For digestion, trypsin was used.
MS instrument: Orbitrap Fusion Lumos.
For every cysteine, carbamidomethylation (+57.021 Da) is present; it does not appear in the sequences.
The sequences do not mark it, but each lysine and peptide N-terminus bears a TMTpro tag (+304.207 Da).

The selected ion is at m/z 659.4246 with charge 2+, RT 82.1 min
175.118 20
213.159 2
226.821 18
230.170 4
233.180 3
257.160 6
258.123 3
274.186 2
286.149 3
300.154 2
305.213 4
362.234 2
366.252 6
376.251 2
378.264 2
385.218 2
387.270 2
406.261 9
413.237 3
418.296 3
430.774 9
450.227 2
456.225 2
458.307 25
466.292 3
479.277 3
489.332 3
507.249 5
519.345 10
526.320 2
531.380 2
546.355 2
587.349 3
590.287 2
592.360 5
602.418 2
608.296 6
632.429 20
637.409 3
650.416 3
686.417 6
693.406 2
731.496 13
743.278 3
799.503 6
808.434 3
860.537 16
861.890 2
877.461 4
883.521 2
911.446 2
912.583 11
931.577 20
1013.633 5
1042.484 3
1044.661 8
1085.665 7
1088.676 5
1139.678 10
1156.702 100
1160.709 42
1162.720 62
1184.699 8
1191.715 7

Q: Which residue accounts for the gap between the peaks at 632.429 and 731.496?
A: Observed 99.067, residue mass 99.068, matched to valine (V).

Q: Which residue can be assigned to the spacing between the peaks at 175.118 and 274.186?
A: The gap equals 99.068 and corresponds to valine (V), which has a residue mass of 99.068.

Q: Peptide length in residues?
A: 9 residues long.

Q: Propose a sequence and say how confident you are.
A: TLIVEAIVR [0.99]

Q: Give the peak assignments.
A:
458.307 y4
175.118 y1
931.577 b6
632.429 b3
860.537 b5
731.496 b4
912.583 y8
519.345 b2
406.261 b1
1044.661 b7
799.503 y7
686.417 y6
257.160 y2-NH3
305.213 tag ion
587.349 y5
650.416 p-H2O^2
413.237 int(IVEA)
274.186 y2
387.270 y3
300.154 int(VEA)
378.264 a1

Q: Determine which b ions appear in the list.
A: b1, b2, b3, b4, b5, b6 and b7.

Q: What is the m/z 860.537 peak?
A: Identity of m/z 860.537: b5 - the first 5 residues (TLIVE), charge 1+.

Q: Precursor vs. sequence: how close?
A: The computed m/z is 659.4249; the error is therefore -0.4 ppm.